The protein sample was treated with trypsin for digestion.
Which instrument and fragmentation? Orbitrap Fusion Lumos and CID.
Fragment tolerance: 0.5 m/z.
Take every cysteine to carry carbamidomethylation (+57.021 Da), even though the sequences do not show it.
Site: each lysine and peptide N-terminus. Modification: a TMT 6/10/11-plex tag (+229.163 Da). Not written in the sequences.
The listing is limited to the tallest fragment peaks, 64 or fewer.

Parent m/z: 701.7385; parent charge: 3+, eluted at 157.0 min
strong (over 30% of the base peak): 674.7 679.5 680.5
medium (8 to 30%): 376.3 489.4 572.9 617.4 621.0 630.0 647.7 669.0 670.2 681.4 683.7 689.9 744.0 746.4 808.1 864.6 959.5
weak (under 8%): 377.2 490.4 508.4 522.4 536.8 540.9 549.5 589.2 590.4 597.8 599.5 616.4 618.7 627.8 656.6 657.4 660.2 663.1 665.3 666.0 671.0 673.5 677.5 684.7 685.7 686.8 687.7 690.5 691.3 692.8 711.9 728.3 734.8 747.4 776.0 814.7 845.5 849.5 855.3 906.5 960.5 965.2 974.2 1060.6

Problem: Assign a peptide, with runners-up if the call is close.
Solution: M[+15.9949]LVFLGHTNVEQIK
Confidence: 99%

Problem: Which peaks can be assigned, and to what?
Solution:
376.3	y1
489.4	y2
490.4	y2 iso1
572.9	b8++
617.4	y3
621.0	b9-H2O++
630.0	b9++
679.5	b10++
744.0	b11++
746.4	y4
747.4	y4 iso1
808.1	b12++
845.5	y5
849.5	b5
864.6	b13++
906.5	b6
959.5	y6
960.5	y6 iso1
1060.6	y7